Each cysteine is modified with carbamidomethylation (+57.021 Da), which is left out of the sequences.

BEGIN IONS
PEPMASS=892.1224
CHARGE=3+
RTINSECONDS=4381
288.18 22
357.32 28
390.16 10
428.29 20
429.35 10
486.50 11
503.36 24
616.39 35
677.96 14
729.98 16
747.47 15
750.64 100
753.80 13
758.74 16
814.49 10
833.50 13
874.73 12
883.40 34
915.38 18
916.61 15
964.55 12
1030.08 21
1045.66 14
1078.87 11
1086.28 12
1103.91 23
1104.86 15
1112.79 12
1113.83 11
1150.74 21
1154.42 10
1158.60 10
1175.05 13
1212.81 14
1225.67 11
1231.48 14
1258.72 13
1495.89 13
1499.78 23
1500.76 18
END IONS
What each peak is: 390.16 y_3, 503.36 y_4, 915.38 y_8, 1103.91 y_18(2+), 1175.05 y_20(2+), 1231.48 y_21(2+), 964.55 b_17-H2O(2+), 616.39 y_5 or b_6, 1030.08 y_17(2+) or b_18(2+)
Assignment: NVLAAFM[Oxidation]PWHGLNYEDAIIISQR (70%); alternatively NVLAAFMPW[Oxidation]HGLNYEDAIIISQR (15%)
Localization is not certain.
From protein: DNA-directed RNA polymerase subunit beta (rpoB, U1GE03)
Position in protein: 704-726
Taxon: Cutibacterium granulosum
Observed mass: 2673.345 Da

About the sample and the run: Sample: Cutibacterium granulosum DSM 20700. Peptides were generated by digestion with trypsin. Peptides were fragmented with CID and the spectra were recorded on Orbitrap Fusion Lumos. MS2 resolution: low (0.5 m/z tolerance).